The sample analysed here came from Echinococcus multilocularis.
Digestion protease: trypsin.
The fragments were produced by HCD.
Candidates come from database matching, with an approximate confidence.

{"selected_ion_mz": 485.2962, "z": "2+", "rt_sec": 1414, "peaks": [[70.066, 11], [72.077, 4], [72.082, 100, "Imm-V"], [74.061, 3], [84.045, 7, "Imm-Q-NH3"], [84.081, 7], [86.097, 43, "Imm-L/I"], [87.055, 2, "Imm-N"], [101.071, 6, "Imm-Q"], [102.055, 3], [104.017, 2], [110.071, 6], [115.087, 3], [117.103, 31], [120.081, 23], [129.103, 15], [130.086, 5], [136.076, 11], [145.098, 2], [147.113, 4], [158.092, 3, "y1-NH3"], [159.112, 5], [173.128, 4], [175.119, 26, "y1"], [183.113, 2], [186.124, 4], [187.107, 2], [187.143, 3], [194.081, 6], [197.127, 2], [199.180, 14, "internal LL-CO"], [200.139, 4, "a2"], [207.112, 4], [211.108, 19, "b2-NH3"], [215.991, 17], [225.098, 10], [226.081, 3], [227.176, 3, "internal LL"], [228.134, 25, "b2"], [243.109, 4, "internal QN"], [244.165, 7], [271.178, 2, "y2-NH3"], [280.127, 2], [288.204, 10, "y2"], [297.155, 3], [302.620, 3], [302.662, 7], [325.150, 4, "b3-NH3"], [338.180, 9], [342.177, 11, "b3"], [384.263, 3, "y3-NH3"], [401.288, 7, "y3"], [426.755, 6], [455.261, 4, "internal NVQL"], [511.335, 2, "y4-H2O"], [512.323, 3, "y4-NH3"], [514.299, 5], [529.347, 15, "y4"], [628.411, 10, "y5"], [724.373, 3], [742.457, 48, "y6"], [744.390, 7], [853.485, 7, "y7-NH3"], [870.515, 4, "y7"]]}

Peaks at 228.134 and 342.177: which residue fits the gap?
The separation is 114.043, consistent with asparagine (N) at residue mass 114.043.

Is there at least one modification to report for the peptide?
No, none to report.

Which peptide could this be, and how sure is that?
VQNVQLLR
Assignment confidence: 0.99

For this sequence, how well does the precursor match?
With a calculated m/z of 485.2956, the error comes to +1.2 ppm.

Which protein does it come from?
Kinesin-like protein (EmuJ_001025000, A0A068YK45), residues 633 to 640.

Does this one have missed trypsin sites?
No missed cleavages.